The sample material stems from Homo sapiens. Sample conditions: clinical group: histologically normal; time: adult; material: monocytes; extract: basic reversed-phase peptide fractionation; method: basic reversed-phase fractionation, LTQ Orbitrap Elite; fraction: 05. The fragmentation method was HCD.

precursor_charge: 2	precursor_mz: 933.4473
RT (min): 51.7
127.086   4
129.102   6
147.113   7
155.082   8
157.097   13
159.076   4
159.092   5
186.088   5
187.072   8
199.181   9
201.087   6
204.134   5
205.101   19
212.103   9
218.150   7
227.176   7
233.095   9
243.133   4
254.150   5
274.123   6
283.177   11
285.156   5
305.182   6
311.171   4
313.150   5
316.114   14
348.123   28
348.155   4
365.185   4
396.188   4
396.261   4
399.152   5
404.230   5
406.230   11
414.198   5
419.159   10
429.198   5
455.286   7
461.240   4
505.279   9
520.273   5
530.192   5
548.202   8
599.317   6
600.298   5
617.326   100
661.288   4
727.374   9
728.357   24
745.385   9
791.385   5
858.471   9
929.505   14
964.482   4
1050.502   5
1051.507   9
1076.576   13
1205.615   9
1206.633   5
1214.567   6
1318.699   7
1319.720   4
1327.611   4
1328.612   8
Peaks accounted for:
y1 147.113
y2 204.134
y3 305.182
y4 406.230
y5 520.273
y6 617.326
y7 745.385
y8 858.471
y9 929.505
y10 1076.576
y11 1205.615
y12 1318.699
b2 233.095
b3 348.123
b4 419.159
b5 548.202
b6 661.288
y1-18 129.102
y6-18 599.317
y6-17 600.298
y7-18 727.374
y7-17 728.357
b5-18 530.192
b12-18 1328.612
a2 205.101
internal TG 159.076
internal DA 187.072
internal AE 201.087
internal PN 212.103
internal EL 243.133
internal PNT 313.150
internal DAE 316.114
internal EFA 348.155
internal PNTT 414.198
internal DAEL 429.198
internal LEFA 461.240
Leading candidate: TMDAELEFAIQPNTTGK - near certain, 99%
Mods: none | Molecular formula: C80H128N20O29S | Theoretical neutral mass: 1864.8877 Da | Precursor mass error: -4.1 ppm | Bond coverage: 15 of 16